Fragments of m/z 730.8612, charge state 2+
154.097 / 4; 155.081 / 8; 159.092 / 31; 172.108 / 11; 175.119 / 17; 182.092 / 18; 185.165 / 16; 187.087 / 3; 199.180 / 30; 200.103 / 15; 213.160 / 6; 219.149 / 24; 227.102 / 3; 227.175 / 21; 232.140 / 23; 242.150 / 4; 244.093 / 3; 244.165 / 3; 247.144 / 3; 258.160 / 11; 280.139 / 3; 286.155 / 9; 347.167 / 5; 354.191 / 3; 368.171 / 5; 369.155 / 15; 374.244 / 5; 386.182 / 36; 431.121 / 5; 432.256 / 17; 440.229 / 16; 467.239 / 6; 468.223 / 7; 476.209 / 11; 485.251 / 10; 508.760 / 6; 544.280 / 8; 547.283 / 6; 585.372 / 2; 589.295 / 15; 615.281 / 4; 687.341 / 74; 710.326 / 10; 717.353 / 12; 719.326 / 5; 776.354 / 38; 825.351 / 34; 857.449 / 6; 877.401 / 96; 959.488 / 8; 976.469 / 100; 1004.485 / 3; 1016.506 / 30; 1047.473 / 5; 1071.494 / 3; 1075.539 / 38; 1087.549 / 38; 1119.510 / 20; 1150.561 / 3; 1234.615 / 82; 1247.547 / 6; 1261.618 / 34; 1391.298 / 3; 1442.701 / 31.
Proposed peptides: {"QAWVVTGGDDSGIR": 0.99}
Calculated monoisotopic mass: 1459.7056 Da
Precursor mass error: +1.6 ppm
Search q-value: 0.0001
Species: Mus musculus
Measured neutral mass: 1459.708 Da
Stretches of unproven order: Q1-A2, G8-D9, S11-I13
Peak identities: y10 (976.469); y9 (877.401); y8 (776.354); y11 (1075.539); b3 (386.182); y12 (1261.618); immonium W (159.092); b2-H2O (182.092); y4 (432.256); y1 (175.119); b3-NH3 (369.155); b2 (200.103); internal WV-CO (258.160); a2 (172.108); b4 (485.251); internal WV (286.155); b4-NH3 (468.223); y5 (547.283); b4-H2O (467.239); y7 (719.326); b3-H2O (368.171)

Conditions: Sample species: Mus musculus. Conditions of this sample: material: RNA pull-down eluate from differentiated neuronal cell lysate; extract: desthiobiotinylated RNA affinity purification. enzyme=trypsin. Note that the instrument was Q Exactive HF. Note that fragments of known charge are reported as if singly charged.